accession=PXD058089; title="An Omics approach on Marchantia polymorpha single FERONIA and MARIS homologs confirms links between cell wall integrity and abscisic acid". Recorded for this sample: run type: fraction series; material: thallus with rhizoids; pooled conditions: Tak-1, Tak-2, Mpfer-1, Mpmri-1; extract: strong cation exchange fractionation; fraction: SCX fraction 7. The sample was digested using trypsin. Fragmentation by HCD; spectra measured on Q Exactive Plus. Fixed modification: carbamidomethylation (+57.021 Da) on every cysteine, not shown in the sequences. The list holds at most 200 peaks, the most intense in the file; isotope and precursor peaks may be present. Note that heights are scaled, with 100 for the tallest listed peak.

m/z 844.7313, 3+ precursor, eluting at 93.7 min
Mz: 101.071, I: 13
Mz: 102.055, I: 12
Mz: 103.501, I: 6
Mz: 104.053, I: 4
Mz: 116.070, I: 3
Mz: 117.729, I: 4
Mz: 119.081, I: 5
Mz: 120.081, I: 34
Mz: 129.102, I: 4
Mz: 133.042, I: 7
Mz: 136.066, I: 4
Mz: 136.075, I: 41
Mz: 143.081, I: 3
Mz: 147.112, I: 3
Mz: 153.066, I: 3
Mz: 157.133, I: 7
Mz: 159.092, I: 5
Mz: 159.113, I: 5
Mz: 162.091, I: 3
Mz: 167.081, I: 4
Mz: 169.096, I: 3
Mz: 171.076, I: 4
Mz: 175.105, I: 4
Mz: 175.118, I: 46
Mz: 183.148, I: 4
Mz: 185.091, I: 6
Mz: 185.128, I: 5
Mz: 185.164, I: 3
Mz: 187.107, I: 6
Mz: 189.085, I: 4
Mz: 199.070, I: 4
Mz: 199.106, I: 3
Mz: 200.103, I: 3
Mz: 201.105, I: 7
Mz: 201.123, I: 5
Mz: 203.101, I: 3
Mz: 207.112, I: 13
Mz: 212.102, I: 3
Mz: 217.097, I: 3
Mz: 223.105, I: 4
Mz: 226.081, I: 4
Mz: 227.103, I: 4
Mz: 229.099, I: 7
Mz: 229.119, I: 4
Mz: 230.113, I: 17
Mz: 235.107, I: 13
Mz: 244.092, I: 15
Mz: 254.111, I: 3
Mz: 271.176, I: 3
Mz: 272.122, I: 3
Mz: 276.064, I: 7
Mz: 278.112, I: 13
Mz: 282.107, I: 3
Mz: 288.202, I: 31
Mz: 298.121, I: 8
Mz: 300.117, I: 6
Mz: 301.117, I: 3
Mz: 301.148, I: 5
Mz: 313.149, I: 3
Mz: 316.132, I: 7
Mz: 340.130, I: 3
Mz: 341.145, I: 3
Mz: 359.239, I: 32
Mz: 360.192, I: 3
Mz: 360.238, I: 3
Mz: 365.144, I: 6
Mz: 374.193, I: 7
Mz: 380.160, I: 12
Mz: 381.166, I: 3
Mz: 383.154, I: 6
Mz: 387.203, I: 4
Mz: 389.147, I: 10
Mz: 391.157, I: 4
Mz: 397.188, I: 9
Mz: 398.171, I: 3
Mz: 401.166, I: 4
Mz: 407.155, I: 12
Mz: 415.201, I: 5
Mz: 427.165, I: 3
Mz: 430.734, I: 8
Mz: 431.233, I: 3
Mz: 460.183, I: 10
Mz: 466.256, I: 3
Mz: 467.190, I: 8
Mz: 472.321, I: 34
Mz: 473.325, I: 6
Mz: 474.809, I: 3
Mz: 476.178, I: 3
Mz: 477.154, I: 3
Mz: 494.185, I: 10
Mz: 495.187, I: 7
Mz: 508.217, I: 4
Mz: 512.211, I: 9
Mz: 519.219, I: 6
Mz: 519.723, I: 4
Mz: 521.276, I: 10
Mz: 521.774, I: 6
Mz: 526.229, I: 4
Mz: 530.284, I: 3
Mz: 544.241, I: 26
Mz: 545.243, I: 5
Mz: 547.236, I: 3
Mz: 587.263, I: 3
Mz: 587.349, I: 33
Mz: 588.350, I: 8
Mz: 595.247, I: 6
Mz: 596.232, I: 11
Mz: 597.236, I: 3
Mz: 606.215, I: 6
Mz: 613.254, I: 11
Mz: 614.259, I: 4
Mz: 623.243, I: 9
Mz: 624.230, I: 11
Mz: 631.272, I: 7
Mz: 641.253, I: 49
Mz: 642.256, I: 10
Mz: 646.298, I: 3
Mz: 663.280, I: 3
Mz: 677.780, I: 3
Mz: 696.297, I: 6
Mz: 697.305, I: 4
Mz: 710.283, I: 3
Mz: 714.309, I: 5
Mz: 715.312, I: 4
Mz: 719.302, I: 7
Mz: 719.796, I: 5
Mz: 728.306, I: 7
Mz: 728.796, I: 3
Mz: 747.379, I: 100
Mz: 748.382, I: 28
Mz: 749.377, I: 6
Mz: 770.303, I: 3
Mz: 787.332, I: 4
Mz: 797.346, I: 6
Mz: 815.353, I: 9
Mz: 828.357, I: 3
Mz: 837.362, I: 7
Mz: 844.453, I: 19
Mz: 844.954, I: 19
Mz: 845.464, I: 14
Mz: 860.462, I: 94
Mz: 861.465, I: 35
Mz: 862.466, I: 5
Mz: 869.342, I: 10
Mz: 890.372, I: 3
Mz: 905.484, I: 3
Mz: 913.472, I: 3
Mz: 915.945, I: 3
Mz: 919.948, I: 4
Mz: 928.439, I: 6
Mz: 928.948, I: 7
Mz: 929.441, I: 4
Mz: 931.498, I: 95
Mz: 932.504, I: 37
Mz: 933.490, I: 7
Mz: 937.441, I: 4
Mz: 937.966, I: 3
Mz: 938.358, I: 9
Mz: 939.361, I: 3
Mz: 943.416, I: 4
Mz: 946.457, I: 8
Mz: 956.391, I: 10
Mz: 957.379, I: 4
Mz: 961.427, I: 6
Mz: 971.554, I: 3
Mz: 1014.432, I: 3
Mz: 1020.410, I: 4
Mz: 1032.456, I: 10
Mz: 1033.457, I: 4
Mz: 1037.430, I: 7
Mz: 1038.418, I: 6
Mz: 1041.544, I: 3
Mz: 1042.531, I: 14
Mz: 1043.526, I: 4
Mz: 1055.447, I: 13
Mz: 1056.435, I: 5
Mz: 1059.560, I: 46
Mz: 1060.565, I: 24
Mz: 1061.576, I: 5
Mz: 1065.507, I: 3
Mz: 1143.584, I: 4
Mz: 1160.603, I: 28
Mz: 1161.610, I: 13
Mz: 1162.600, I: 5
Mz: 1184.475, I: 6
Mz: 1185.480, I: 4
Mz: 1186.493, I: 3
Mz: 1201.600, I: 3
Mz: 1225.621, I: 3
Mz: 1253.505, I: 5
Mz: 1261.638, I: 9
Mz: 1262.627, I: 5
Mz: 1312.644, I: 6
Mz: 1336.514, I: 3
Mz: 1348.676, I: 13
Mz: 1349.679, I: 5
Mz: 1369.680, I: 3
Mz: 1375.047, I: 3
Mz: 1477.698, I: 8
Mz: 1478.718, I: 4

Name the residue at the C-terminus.
The residue is arginine (R).

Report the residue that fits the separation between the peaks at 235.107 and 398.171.
The gap amounts to 163.064; the matching residue is tyrosine (Y) at residue mass 163.063.

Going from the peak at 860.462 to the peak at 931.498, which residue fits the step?
That is a gap of 71.036, so it matches alanine (A) (residue mass 71.037).

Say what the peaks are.
y1 = 175.118, y2 = 288.202, y3 = 359.239, y4 = 472.321, y5 = 587.349, y6 = 747.379, y6 2+ = 374.193, y7 = 860.462, y7 2+ = 430.734, y8 = 931.498, y8 2+ = 466.256, y9 = 1059.560, y9 2+ = 530.284, y10 = 1160.603, y12 = 1348.676, y17 2+ = 946.457, b2 = 235.107, b3 = 398.171, b4 = 512.211, b5 = 641.253, b7 = 869.342, b9 = 1055.447, y2-NH3 = 271.176, y9-H2O = 1041.544, y9-NH3 = 1042.531, y9-H2O 2+ = 521.276, y10-NH3 = 1143.584, b2-H2O = 217.097, b3-H2O = 380.160, b5-H2O = 623.243, b5-NH3 = 624.230, b8-H2O = 938.358, b9-H2O = 1037.430, b9-NH3 = 1038.418, b11-H2O = 1253.505, a2 = 207.112, a5 = 613.254, internal AL-CO = 157.133, internal SV-CO = 159.113, internal SV-H2O = 169.096, internal ST-H2O = 171.076, internal TT-H2O = 185.091, internal AL = 185.128, internal SV = 187.107, internal ST = 189.085, internal EP-CO = 199.106, internal QA = 200.103, internal PM-CO = 201.105, internal VE-CO = 201.123, internal TT = 203.101, internal TQ-H2O = 212.102, internal NE-H2O = 226.081, internal EP = 227.103, internal PM = 229.099, internal VE = 229.119, internal TQ = 230.113, internal NE = 244.092, internal CD = 276.064, internal YN = 278.112, internal PMS-H2O = 298.121, internal TQA = 301.148, internal PMS = 316.132, internal NEP = 341.145, internal SYN = 365.144, internal LCD = 389.147, internal YNE = 407.155, internal PMSV = 415.201, internal ALCD = 460.183, internal SYNE = 494.185, internal PMSVE = 544.241, internal PMSVES = 631.272, imm. Q = 101.071, imm. E = 102.055, imm. M = 104.053, imm. F = 120.081, imm. C(cam) = 133.042, imm. Y = 136.075, b3-H2O M+1 = 381.166, y7 2+ M+1 = 431.233, y4 M+1 = 473.325, y9-H2O 2+ M+1 = 521.774, internal PMSVE M+1 = 545.243, y5 M+1 = 588.350, a5 M+1 = 614.259, b5 M+1 = 642.256, y6 M+1 = 748.382, y7 M+1 = 861.465, y7 M+2 = 862.466, y8 M+1 = 932.504, b8-H2O M+1 = 939.361, y9-NH3 M+1 = 1043.526, y9 M+1 = 1060.565, y9 M+2 = 1061.576, y10 M+1 = 1161.610, y12 M+1 = 1349.679

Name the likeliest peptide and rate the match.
{"FSYNEPMSVESTTQALCDLALR": 0.99}